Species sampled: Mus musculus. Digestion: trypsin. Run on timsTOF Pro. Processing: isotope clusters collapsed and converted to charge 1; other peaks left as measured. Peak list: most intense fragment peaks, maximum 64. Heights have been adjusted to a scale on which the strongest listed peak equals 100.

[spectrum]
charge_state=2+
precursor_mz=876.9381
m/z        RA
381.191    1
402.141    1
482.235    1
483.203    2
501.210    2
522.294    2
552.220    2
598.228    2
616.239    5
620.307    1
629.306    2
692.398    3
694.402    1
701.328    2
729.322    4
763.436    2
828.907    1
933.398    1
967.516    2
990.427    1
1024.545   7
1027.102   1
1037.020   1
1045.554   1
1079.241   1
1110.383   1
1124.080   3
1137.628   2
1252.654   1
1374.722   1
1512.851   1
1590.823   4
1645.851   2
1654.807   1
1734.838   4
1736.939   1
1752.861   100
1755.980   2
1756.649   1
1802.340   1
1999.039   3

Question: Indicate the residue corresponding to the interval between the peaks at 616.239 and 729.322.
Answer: They sit 113.083 apart, and that matches leucine or isoleucine (L/I) (residue mass 113.084).

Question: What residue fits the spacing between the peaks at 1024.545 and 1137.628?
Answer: A residue mass of 113.084, that of leucine or isoleucine (L/I), matches the observed gap of 113.083.

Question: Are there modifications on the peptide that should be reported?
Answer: Yes. Modification entry: carbamidomethylation on C3.

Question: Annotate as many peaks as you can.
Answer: y4 at 522.294, y6 at 692.398, y7 at 763.436, y9 at 967.516, y10 at 1024.545, y11 at 1137.628, y12 at 1252.654, b4 at 402.141, b5 at 501.210, b6 at 616.239, b7 at 729.322, b10 at 990.427, b5-H2O at 483.203, b6-H2O at 598.228, a7 at 701.328, prec at 1752.861

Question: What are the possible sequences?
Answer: PGC[Carbamidomethyl]SVDLGGFAGLFDLK
Probability: 99%